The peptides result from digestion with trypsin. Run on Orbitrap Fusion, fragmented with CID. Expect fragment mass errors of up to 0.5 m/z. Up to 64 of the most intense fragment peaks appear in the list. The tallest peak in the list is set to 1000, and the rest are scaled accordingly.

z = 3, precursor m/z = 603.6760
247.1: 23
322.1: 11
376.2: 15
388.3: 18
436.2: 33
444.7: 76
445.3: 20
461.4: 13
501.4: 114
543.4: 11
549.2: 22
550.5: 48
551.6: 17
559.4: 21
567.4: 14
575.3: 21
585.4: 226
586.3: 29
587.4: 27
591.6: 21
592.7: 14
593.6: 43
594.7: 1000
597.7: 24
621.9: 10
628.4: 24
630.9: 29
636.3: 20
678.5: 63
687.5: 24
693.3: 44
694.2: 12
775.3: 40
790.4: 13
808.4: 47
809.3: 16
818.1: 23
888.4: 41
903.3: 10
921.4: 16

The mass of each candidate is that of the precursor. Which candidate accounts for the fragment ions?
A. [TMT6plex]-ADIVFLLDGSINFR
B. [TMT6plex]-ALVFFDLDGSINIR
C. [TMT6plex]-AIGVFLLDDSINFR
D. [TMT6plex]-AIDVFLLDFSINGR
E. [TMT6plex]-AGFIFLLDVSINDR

[TMT6plex]-ADIVFLLDGSINFR, labeled A.

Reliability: almost certain
Annotation: y3+ 436.2; b7++ 501.4; y4+ 549.2; b4+ 628.4; b10++ 630.9; b11-H2O++ 678.5; b11++ 687.5; y6+ 693.3; y6+ isotope 694.2; b5+ 775.3; y7+ 808.4; y7+ isotope 809.3; b13++ 818.1; b6+ 888.4